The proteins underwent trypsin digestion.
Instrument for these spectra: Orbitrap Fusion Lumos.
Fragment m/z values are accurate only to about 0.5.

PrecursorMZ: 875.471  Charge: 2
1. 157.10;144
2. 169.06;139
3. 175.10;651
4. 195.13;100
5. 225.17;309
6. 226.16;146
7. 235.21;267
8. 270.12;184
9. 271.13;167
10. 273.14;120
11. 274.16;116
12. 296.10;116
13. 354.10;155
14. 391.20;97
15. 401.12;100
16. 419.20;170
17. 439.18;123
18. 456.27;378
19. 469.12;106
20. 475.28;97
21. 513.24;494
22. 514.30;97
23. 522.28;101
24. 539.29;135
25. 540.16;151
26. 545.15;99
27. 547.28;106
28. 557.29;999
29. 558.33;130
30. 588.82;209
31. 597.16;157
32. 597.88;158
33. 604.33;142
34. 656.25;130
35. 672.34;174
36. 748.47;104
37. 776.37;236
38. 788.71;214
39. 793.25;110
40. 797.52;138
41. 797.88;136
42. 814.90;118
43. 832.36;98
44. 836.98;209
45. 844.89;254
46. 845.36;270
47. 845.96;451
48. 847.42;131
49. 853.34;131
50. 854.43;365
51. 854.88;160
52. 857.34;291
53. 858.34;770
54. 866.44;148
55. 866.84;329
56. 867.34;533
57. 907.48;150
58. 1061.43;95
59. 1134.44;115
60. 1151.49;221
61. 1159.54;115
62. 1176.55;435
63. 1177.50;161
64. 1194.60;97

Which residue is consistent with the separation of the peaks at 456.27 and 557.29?
The step is 101.02; threonine (T) has residue mass 101.05 and matches it.

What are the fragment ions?
y5 = 557.29, y1 = 175.10, precursor-17^2+ = 867.34, b10-17 = 1176.55, y4 = 456.27, precursor-18^2+ = 866.84, b7-17 = 776.37, b2 = 270.12, y6 = 672.34, b10-17 isotope = 1177.50, y1-18 = 157.10, y14^2+ = 797.52, y5-18 = 539.29, y5 isotope = 558.33, b5-18 = 547.28, b9-17 = 1061.43

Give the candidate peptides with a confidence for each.
RIGHTVEREDTPAIR (near certain, 99%)

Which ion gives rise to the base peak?
It is y5 at m/z 557.29: the last 5 residues (TPAIR), charge 1+.

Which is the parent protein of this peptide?
Large ribosomal subunit protein uL30 (rpmD, P0AG53), residues 31 to 45.